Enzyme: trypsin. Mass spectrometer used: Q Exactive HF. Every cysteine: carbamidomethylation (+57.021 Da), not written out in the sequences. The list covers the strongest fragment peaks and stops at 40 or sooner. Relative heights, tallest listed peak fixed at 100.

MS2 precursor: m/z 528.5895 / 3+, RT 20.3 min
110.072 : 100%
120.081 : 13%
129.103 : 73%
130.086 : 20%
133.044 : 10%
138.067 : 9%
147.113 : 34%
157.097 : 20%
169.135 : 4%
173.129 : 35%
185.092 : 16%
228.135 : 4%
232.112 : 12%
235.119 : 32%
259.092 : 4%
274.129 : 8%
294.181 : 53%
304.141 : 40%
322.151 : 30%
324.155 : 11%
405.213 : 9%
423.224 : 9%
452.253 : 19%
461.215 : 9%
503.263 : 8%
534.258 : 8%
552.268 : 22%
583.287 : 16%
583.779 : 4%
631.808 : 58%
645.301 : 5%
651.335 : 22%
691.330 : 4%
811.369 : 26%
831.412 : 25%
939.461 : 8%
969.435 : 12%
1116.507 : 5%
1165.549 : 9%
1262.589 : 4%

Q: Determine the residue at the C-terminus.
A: That is lysine (K).

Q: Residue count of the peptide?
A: It contains 13 residues.

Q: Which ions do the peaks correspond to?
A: 147.113: y1 | 294.181: y2 | 423.224: y3 | 552.268: y4 | 651.335: y5 | 811.369: y6 | 939.461: y7 | 1165.549: y9 | 583.287: y9²⁺ | 631.808: y10²⁺ | 185.092: b2 | 322.151: b3 | 645.301: b6 | 129.103: y1-H2O | 130.086: y1-NH3 | 405.213: y3-H2O | 534.258: y4-H2O | 691.330: y11-H2O²⁺ | 304.141: b3-H2O | 157.097: a2 | 235.119: int(PH) | 259.092: int(EE) | 324.155: int(PPE) | 452.253: int(PPEK) | 461.215: int(HPPE) | 110.072: immonium H | 120.081: immonium F | 133.044: immonium C(cam)

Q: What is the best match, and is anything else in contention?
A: SPHPPEKCVEEFK - firm

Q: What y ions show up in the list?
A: y1, y2, y3, y4, y5, y6, y7, y9 and y10.